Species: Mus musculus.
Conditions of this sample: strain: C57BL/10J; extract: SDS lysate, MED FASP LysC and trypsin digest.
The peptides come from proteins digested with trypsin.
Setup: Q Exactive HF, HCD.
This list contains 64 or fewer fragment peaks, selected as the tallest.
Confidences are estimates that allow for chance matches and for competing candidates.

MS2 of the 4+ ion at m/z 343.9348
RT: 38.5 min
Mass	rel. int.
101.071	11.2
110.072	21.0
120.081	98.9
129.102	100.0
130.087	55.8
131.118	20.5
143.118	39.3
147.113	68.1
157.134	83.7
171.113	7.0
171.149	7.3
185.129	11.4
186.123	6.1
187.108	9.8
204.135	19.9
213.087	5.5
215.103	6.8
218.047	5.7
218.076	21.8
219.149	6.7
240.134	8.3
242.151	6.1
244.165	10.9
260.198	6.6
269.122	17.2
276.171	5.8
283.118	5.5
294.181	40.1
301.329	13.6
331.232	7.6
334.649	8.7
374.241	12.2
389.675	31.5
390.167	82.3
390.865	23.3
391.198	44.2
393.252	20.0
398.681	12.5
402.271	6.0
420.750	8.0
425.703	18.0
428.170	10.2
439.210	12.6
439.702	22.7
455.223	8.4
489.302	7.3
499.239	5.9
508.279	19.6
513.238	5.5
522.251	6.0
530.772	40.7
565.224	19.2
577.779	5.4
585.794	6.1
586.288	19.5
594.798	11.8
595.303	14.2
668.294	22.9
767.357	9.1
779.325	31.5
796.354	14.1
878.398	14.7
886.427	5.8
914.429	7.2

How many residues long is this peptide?
It has 12 residues.

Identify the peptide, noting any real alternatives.
ALQCGRHVDVFK 99%

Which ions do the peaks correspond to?
101.07 immonium Q, 110.07 immonium H, 120.08 immonium F, 129.10 y1-H2O+, 130.09 y1-NH3+, 147.11 y1+, 157.13 a2+, 185.13 b2+, 276.17 y2-H2O+, 294.18 y2+, 393.25 y3+, 508.28 y4+, 530.77 y9++, 585.79 y10-H2O++, 586.29 y10-NH3++, 594.80 y10++, 595.30 y10++ M+1

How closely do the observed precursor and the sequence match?
Theoretical m/z 343.9343; mass error +1.4 ppm.

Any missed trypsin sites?
1 left uncut: after R6.

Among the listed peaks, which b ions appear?
b2.